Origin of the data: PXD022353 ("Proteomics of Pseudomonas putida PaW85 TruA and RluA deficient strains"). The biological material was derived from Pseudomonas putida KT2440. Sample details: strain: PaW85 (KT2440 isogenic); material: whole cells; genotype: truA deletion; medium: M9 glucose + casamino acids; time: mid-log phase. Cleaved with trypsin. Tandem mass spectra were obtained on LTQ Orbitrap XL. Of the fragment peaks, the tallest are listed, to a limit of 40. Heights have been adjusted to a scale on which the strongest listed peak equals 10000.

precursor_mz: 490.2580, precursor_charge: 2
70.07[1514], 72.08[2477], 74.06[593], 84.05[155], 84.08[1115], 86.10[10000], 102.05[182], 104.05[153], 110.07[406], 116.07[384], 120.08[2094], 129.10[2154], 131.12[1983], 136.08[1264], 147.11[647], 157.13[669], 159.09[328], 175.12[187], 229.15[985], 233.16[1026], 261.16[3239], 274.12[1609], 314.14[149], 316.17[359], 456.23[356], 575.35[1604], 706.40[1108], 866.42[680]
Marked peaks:
imm(P) 70.07
imm(K-NH3) 84.08
imm(L/I) 86.10
imm(M) 104.05
imm(F) 120.08
y1-H2O 129.10
y1 147.11
b2 274.12
int. PFA 316.17
y5 575.35
y6 706.40
y7 866.42
Putative peptide: LC(cam)MPFALK (98%)
Mods: carbamidomethylation on C2
Theoretical neutral mass: 978.5031 Da
Error: -1.7 ppm
Matched intensity: 62%
Bond coverage: 4 of 7
Source protein: Transcriptional regulator (PP_1393, Q88N23)
Protein positions: 251-258
Order not fixed by the main ion series: P4-L7